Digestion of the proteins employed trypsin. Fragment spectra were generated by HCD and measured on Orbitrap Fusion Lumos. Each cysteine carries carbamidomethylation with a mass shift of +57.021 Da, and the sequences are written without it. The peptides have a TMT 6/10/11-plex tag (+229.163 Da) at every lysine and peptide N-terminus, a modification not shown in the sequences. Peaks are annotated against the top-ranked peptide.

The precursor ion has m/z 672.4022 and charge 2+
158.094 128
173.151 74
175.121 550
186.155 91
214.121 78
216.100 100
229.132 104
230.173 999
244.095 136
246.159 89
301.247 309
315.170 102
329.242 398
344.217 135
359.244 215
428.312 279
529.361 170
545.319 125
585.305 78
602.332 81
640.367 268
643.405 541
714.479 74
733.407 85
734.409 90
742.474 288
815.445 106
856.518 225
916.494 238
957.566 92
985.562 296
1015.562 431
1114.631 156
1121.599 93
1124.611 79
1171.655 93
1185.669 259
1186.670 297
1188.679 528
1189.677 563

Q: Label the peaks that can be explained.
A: 230.17: cleaved tag | 175.12: y1 | 643.41: b4 | 1015.56: y9 | 329.24: b1 | 301.25: a1 | 985.56: b7 | 742.47: b5 | 428.31: b2 | 916.49: y8 | 856.52: b6 | 359.24: y3 | 529.36: b3 | 244.10: int NE | 158.09: y1-NH3 | 815.45: y7 | 229.13: y2-NH3 | 315.17: int VTN | 216.10: int TN | 957.57: a7 | 246.16: y2 | 602.33: y5 | 214.12: int NV | 585.31: y5-NH3 | 714.48: a5

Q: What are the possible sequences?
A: VVTNVNEIAR
Match probability: 99%